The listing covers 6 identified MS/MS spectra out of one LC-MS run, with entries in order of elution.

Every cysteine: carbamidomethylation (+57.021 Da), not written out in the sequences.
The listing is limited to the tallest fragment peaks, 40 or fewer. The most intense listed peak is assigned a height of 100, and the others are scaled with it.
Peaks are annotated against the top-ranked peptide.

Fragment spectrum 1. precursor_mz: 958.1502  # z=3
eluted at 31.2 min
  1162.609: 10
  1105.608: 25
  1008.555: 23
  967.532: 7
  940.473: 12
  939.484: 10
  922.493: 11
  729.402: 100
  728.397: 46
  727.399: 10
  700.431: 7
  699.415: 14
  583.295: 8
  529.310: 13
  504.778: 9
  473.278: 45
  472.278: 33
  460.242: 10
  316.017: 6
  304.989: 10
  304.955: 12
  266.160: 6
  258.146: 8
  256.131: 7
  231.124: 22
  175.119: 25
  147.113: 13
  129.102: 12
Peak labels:
175.12: y1
1105.61: y10
1008.56: y9
699.42: y6
529.31: y4
1162.61: y11
504.78: y9(2+)
256.13: int(GTP)
967.53: b9
266.16: b2
Possible identities:
#1 KHLTTVEGTPGTTEQEGPPPDGLPEKR picked at isotope +1: highly likely, 90%
Molecular formula: C123H199N35O44
Explained intensity: 27%
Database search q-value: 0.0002
Observed mass: 2871.429 Da (M+1 peak)
Order not shown by the fragments: K1-H2, L3-T9, P10-E16, P19-D21, G22-L23, P24-K26

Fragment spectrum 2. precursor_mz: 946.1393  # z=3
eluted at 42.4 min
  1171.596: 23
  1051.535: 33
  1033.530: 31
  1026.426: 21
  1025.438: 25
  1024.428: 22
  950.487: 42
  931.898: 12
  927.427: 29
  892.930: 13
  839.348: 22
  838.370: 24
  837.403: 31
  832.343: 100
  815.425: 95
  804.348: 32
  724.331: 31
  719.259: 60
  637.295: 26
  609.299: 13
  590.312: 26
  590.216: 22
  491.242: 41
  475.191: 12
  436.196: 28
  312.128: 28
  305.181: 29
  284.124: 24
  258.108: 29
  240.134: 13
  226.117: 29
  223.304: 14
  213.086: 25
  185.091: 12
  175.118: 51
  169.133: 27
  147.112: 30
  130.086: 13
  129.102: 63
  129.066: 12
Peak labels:
815.43: y8
129.10: y1-18
950.49: b9
491.24: y5
1051.54: b10
837.40: b8
1033.53: b10-18
724.33: b7
147.11: y1
258.11: b3
305.18: y3
226.12: int(PQ)
637.30: b6
590.31: y6
213.09: int(PD)
284.12: int(PDA)
1171.60: y11
892.93: y17(2+)
609.30: a6
130.09: y1-17
129.07: b2
185.09: int(PD-28)
Possible identities:
#1 AGELEHSLLTPDATTQNNKPQVGEGTK picked at isotope +1: almost certain, 99%
Molecular formula: C119H195N35O45
Explained intensity: 55%
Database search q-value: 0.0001
Observed mass: 2835.396 Da (M+1 peak)
Order not shown by the fragments: A1-G2, L4-H6, P11-Q16, N17-K19, P20-Q21, G23-E24, G25-T26

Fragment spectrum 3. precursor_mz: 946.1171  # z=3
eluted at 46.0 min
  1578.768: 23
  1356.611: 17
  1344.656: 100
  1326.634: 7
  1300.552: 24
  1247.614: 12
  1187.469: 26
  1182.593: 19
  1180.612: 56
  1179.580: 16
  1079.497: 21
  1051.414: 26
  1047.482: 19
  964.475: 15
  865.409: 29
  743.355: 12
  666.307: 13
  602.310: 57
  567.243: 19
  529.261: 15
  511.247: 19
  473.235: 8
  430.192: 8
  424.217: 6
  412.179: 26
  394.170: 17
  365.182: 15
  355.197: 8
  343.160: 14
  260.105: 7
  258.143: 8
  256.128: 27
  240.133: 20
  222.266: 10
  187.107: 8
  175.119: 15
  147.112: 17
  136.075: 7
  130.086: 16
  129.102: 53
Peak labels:
129.10: y1-18
865.41: y8
1079.50: y10
240.13: b2-18
1047.48: y18-18(2+)
567.24: y5
1356.61: y12
147.11: y1
130.09: y1-17
964.48: y9
365.18: y3
666.31: y6
258.14: b2
473.24: b4
430.19: int(QVSD)
136.08: immonium Y
Possible identities:
#1 KESQPGPQKEELQNYDVAQVSDSMK picked at isotope +1: highly likely, 90%
Molecular formula: C119H191N33O45S
Explained intensity: 34%
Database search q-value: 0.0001
Observed mass: 2835.329 Da (M+1 peak)
Order not shown by the fragments: K1-E2, S3-Q4, P5-Q13, N14-Y15, A18-Q19, S21-D22, S23-M24

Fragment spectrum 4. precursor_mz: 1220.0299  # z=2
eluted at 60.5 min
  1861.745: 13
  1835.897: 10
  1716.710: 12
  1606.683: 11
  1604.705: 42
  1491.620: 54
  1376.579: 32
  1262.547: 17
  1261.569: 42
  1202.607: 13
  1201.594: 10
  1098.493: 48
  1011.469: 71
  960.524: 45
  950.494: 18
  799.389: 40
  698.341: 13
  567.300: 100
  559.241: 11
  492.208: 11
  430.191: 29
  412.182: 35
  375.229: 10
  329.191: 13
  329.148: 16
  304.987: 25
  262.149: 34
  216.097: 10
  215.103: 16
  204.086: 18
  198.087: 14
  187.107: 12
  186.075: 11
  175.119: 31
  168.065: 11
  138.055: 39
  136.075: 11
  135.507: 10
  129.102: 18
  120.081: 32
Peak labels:
567.30: y5
1011.47: y9
1491.62: y13
1098.49: y10
1261.57: y11
1604.71: y14
799.39: y7
412.18: b4-18
262.15: y2
120.08: immonium F
1376.58: y12
175.12: y1
430.19: b4
329.15: b3
215.10: b2
198.09: int(NT-18)
698.34: y6
187.11: a2
492.21: int(NTFE)
136.08: immonium Y
216.10: int(NT)
Possible identities:
#1 DVNTFEQIDDYSPDTMPAHSR picked at isotope +1: almost certain, 99%
Molecular formula: C103H152N28O39S
Explained intensity: 69%
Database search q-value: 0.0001
Observed mass: 2438.045 Da (M+1 peak)
Order not shown by the fragments: D1-V2, F5-Q7, P13-D14, P17-H19

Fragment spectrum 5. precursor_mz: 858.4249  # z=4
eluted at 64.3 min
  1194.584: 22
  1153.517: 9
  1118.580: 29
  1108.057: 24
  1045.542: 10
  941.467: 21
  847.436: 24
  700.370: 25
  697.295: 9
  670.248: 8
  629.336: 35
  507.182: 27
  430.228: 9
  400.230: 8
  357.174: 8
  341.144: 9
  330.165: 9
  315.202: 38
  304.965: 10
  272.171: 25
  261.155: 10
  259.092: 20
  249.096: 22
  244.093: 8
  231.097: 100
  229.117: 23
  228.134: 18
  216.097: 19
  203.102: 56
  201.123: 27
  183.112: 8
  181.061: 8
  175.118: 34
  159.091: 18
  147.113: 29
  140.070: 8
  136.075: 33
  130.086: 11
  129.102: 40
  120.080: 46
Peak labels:
231.10: b2
203.10: a2
120.08: immonium F
629.34: y6
175.12: y1
1118.58: y11
201.12: int(EV-28)
700.37: y7
847.44: y8
1108.06: y21(2+)
229.12: int(EV)
941.47: y18(2+)
259.09: int(EE)
228.13: int(VQ)
330.17: b3
357.17: int(EVQ)
Possible identities:
#1 TEVQEEEVVATPVHPTDLEAHGTLFAPGQATR picked at isotope +1: highly likely, 90%
Molecular formula: C149H233N41O52
Explained intensity: 56%
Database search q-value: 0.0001
Observed mass: 3429.670 Da (M+1 peak)
Order not shown by the fragments: T1-E2, Q4-T11, P12-H14, P15-H21, G22-L24, P27-T31

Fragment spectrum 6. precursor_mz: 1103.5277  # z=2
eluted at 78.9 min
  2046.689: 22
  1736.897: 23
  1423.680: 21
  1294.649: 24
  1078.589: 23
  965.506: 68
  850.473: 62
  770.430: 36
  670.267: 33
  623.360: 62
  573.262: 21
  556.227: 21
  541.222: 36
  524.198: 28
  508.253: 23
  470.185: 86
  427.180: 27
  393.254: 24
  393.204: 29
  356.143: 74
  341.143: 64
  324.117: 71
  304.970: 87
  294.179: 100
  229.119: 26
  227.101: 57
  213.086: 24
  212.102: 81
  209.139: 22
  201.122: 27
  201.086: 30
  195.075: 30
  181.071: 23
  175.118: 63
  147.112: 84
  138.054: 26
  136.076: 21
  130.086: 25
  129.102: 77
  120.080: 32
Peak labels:
294.18: y2
470.19: b4
147.11: y1
212.10: b2
129.10: y1-18
356.14: int(PEE)
324.12: b3-17
965.51: y8
341.14: b3
850.47: y7
623.36: y5
227.10: int(PE)
541.22: b5
670.27: b6
120.08: immonium F
201.09: int(EA)
195.08: b2-17
524.20: b5-17
201.12: int(LN(+0.98)-28)
427.18: int(PEEA)
229.12: int(LN(+0.98))
130.09: y1-17
1294.65: y11
1078.59: y9
Possible identities:
#1 NPEEAELEDTLN(+0.98)QVMVVFK: almost certain, 99%
Molecular formula: C96H152N22O35S
Explained intensity: 72%
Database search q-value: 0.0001
Observed mass: 2205.041 Da
Order not shown by the fragments: N1-P2, L7-E8, D9-T10, Q13-V14, M15-V17

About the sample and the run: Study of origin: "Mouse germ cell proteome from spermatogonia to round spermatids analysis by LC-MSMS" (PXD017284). The origin of the sample is Mus musculus. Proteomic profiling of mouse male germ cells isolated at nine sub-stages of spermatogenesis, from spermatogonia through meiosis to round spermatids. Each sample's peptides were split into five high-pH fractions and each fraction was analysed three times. Sample conditions: material: male germ cells; fraction: fraction 1. enzyme=trypsin. The fragmentation method was HCD, and the measurements were made on Q Exactive HF.